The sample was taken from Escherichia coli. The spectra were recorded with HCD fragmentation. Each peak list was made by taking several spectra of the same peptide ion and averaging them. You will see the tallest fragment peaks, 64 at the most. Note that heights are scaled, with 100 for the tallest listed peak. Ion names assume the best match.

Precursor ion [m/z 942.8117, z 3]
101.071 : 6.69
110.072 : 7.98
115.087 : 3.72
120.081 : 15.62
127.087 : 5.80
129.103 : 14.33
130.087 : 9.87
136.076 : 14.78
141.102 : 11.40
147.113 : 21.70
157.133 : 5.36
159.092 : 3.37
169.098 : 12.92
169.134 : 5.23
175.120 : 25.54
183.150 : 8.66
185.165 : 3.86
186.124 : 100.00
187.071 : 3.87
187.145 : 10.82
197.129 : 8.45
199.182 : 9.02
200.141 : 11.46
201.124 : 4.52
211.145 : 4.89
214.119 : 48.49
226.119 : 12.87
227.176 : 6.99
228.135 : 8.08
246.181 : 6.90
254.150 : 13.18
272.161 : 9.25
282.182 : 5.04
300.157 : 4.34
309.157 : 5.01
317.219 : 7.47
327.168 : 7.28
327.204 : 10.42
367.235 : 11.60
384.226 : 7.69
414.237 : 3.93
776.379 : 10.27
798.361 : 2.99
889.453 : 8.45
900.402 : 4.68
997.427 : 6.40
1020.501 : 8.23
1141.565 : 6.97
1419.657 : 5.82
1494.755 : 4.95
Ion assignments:
m/z 147.113: y1
m/z 246.181: y2
m/z 317.219: y3
m/z 776.379: y7
m/z 889.453: y8
m/z 1020.501: y9
m/z 1419.657: y12
m/z 214.119: b2
m/z 327.204: b3
m/z 384.226: b4
m/z 129.103: y1-H2O
m/z 130.087: y1-NH3
m/z 414.237: y4-H2O
m/z 186.124: a2
m/z 183.150: internal LP-CO
m/z 187.071: internal DA
m/z 211.145: internal LP
m/z 226.119: internal PQ
m/z 254.150: internal GLT-H2O
m/z 272.161: internal GLT
m/z 309.157: internal PQT-H2O
m/z 327.168: internal PQT
m/z 101.071: Imm-Q
m/z 136.076: Imm-Y
Candidate peptides:
- NVLGLTLPQTLEQYDVMLTQDDAVK with a sodium ion in place of a proton (+21.982 Da); the site is not settled (confidence 0.90)
Protein: Dihydroxy-acid dehydratase (ilvD, P05791) | Position in protein: 351-375 | Species: Escherichia coli